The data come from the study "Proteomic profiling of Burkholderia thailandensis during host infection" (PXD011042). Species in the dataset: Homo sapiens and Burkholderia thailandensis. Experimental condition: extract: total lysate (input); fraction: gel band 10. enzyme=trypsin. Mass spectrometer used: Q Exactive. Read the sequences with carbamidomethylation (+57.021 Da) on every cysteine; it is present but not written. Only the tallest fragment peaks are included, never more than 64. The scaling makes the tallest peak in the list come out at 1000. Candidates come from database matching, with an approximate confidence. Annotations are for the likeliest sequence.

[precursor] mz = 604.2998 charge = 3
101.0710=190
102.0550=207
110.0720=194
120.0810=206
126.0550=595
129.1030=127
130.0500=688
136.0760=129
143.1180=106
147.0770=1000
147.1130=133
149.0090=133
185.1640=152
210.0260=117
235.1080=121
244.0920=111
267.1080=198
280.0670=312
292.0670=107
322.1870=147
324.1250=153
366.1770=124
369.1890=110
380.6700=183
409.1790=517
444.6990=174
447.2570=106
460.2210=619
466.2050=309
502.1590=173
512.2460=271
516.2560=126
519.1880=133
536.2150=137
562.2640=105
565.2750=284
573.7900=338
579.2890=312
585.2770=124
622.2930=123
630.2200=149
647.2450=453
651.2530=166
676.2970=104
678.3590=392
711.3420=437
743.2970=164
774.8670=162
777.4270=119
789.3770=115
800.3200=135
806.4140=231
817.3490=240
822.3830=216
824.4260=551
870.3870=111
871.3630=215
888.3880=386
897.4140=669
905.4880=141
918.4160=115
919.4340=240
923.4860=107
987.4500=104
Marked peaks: 147.0770 is y1 +Q | 512.2460 is y4 +HEV | 711.3420 is y6 +AQ | 824.4260 is y7 +L | 923.4860 is y8 +V | 519.1880 is b4 | 647.2450 is b5 +Q | 817.3490 is b7 +LG | 888.3880 is b8 +A | 987.4500 is b9 +V | 130.0500 is y1-NH3 | 622.2930 is y5-H2O | 806.4140 is y7-H2O | 905.4880 is y8-H2O | 502.1590 is b4-NH3 | 630.2200 is b5-NH3 | 743.2970 is b6-NH3 | 800.3200 is b7-NH3 | 871.3630 is b8-NH3 | 101.0710 is a1 | 244.0920 is int(NE) | 267.1080 is int(HE) | 366.1770 is int(HEV) | 466.2050 is int(AQHE) | 102.0550 is Imm-E | 110.0720 is Imm-H
Putative peptide: QM[Oxidation]NEQLGAVLAQHEVQ
Est. probability: 99%
Modifications: oxidation on M2 | Chemical formula: C75H123N23O27S | Share of listed intensity explained: 47% | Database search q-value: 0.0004 | Taxon: Burkholderia thailandensis | Measured neutral mass: 1809.878 Da